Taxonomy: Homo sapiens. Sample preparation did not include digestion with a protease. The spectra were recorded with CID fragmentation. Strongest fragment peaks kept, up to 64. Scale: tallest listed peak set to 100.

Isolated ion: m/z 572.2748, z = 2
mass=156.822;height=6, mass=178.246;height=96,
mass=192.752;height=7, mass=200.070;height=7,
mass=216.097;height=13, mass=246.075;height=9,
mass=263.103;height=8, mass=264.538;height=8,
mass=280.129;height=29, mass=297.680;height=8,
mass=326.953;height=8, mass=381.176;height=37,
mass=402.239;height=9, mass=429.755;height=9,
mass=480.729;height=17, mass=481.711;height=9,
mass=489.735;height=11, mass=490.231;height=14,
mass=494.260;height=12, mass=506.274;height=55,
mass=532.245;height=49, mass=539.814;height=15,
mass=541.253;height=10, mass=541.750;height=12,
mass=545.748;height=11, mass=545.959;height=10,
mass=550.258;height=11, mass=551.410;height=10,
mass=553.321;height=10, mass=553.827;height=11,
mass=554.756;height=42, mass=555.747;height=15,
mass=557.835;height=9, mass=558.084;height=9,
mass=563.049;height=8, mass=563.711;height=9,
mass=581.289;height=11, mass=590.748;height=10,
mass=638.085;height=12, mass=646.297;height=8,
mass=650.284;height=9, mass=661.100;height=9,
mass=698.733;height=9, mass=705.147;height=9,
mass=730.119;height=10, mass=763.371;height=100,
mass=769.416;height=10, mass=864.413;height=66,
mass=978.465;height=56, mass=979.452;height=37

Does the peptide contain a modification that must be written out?
No reportable modification.

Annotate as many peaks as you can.
280.129 y2 +NF, 381.176 y3 +T, 494.260 y4 +L, 581.289 y5 +S, 650.284 b5, 763.371 b6 +L, 864.413 b7 +T, 978.465 b8 +N, 489.735 b8++, 263.103 y2-NH3, 480.729 b8-H2O++

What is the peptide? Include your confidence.
RYNESLTNF
Match probability: 0.99

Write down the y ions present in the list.
y2, y3, y4 and y5.

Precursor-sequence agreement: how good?
The mass error is -0.5 ppm, as the calculated m/z is 572.2751.

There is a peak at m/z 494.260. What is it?
That peak, m/z 494.260, is y4: the last 4 residues (LTNF), charge 1+.